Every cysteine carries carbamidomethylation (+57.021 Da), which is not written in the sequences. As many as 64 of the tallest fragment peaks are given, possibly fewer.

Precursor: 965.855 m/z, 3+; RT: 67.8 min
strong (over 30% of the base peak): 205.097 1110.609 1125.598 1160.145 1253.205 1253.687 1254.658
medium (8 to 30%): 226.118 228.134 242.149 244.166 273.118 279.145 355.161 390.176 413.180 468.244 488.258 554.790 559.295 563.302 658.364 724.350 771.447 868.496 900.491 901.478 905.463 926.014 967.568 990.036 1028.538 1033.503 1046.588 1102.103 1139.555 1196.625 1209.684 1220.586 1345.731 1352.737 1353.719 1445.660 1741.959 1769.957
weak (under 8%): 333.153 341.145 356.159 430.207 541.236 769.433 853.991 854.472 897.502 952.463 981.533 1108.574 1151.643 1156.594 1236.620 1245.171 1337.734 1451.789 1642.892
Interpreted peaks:
  488.258 y4
  559.295 y5 +A
  658.364 y6 +V
  771.447 y7 +I
  900.491 y8 +E
  1028.538 y9 +Q
  1125.598 y10 +P
  563.302 y10++
  1196.625 y11 +A
  1352.737 y13 +VG
  1451.789 y14 +V
  853.991 y16++ +RV
  897.502 y17++ +S
  926.014 y18++ +G
  990.036 y19++ +Q
  1046.588 y20++ +L
  1110.609 y21++ +Q
  1160.145 y22++ +V
  1209.684 y23++ +V
  1253.205 y24++ +S
  1345.731 y26++ +GQ
  205.097 b2 +GF
  390.176 b4 +GQ
  1769.957 b18
  1108.574 y10-NH3
  554.790 y10-NH3++
  1236.620 y12-NH3
  981.533 y19-NH3++
  1102.103 y21-NH3++
  1151.643 y22-NH3++
  1741.959 a18
  226.118 int PQ
  228.134 int VQ
  242.149 int QL
  273.118 int GQS
  333.153 int FGQ
  355.161 int PQE
  468.244 int PQEI
Best hit: GFGQSVVQLQGSRVVVGAPQEIVAANQR at M+1
Reliability: 90%
Could also be: none found
Chemical formula: C125H208N40O39
Cleavages seen: 20 of 27
Protein: Integrin alpha-M (ITGAM, P11215)
Protein positions: 33-60
Taxon: Homo sapiens
Precursor neutral mass: 2894.543 Da (M+1 peak)

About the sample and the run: The sample was sourced from Homo sapiens. The sample: clinical group: rheumatoid arthritis; material: CD14+ monocytes; method: LC-MS/MS Q Exactive. Digestion was done with trypsin. Peptides were fragmented with HCD.